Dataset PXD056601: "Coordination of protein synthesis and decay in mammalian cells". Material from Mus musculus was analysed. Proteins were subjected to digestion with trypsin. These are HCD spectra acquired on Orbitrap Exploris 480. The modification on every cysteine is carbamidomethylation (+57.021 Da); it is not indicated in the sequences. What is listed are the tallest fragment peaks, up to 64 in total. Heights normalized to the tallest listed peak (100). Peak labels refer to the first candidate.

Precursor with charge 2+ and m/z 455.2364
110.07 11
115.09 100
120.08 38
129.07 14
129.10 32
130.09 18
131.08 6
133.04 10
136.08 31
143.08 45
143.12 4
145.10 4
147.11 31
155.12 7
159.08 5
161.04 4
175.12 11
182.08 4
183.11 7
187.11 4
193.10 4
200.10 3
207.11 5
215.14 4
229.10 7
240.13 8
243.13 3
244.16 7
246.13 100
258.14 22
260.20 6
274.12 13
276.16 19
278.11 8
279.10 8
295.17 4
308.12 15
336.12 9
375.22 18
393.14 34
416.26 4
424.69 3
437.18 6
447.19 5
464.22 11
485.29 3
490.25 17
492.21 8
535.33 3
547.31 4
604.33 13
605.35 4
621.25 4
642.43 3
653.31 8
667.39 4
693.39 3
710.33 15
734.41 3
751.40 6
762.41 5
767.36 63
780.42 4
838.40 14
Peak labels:
mz,ion
147.11,y1 +K
260.20,y2 +L
547.31,y5 +TEG
604.33,y6 +G
751.40,y7 +F
159.08,b2 +AS
464.22,b5 +FGT
129.10,y1-H2O
130.09,y1-NH3
131.08,a2
120.08,immonium F
Best candidate: ASFGTEGLK
Confidence: confident, 99%
Modified residues: none | Error: -2.3 ppm | Matched intensity: 19% | Bond coverage: 6 of 8 | Protein match: A-kinase anchor protein 9 (Akap9, Q70FJ1) | Protein's organism: Mus musculus | Measured neutral mass: 908.458 Da